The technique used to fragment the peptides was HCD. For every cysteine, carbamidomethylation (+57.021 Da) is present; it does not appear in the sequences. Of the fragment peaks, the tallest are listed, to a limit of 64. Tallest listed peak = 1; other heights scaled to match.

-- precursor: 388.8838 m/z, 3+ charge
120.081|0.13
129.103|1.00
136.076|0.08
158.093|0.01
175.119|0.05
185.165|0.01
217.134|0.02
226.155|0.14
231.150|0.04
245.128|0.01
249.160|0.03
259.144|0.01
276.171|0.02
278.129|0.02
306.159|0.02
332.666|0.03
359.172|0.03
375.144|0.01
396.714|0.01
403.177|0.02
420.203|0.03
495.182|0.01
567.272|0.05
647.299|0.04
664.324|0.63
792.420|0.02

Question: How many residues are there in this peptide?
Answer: 9 amino acid residues.

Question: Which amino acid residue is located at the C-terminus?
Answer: R, arginine.

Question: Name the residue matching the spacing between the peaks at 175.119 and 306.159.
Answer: Gap of 131.040 observed, consistent with residue mass 131.040 for methionine (M).

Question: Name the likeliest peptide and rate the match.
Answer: {"FKPKPFNMR": "98%"}

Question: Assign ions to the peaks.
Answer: 175.119 = y1; 306.159 = y2; 420.203 = y3; 567.272 = y4; 664.324 = y5; 332.666 = y5^2+; 792.420 = y6; 396.714 = y6^2+; 276.171 = b2; 158.093 = y1-NH3; 403.177 = y3-NH3; 647.299 = y5-NH3; 259.144 = b2-NH3; 217.134 = internal PF-CO; 226.155 = internal KP; 245.128 = internal PF; 359.172 = internal PFN; 120.081 = immonium F